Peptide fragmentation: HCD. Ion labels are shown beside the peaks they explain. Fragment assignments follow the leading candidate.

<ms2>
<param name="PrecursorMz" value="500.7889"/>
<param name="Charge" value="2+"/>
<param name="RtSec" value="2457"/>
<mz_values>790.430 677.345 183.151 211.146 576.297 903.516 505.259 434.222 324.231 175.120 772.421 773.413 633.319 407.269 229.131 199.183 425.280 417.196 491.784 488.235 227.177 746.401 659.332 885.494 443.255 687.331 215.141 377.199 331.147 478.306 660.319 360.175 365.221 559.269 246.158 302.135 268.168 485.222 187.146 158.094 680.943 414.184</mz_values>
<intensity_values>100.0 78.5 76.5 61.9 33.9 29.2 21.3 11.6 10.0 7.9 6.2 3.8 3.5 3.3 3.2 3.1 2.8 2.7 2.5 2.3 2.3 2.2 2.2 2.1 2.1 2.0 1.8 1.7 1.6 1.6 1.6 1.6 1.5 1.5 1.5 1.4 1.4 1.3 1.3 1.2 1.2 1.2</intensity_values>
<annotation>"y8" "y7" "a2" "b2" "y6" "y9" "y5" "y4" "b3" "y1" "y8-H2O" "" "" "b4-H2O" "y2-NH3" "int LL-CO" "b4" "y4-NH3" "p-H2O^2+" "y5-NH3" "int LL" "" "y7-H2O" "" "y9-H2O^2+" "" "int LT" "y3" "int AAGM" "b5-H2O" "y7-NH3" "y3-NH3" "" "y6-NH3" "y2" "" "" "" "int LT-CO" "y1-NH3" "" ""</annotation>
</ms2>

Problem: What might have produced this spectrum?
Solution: {"PLLTAAGMAR": "99%"}

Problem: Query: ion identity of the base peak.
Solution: Identity of m/z 790.430: y8 - the last 8 residues (LTAAGMAR), charge 1+.

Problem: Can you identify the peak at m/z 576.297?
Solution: That peak, m/z 576.297, is y6: the last 6 residues (AAGMAR), charge 1+.

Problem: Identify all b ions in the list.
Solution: b2, b3 and b4.